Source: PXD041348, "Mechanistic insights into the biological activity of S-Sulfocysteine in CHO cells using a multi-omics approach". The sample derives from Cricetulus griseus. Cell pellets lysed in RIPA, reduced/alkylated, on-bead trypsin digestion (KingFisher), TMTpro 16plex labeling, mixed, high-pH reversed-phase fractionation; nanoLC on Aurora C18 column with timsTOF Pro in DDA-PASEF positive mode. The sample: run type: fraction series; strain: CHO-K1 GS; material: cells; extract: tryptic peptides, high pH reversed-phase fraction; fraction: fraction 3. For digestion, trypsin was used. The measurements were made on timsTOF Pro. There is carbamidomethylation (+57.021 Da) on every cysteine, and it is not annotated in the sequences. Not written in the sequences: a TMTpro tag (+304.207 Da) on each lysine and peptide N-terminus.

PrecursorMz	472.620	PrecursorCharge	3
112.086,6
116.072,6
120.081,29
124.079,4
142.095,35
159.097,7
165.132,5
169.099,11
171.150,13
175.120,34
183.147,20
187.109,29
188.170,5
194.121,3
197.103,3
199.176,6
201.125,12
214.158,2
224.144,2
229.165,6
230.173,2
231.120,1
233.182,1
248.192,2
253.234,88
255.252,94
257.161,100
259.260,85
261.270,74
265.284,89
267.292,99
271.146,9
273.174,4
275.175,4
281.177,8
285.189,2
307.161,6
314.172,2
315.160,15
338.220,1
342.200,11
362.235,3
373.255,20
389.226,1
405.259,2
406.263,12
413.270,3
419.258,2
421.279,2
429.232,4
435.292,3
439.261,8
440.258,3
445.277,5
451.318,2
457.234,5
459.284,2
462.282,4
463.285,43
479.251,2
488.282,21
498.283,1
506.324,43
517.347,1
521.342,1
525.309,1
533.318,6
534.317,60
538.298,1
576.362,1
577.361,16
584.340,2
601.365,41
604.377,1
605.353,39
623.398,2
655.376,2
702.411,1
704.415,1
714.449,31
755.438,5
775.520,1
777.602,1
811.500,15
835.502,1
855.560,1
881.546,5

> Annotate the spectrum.
y1	175.120
y3	373.255
y4	488.282
y5	601.365
y6	714.449
y7	811.500
b1	406.263
b2	463.285
b3	534.317
b4	605.353
b5	702.411
y2-NH3	257.161
y5-NH3	584.340
b2-H2O	445.277
a2	435.292
a3	506.324
a4	577.361
internal DVV	314.172
internal IID	342.200
immonium R-NH3	112.086

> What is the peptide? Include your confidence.
TGAAPIIDVVR
Probability correct: 0.99

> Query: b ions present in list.
b1, b2, b3, b4 and b5.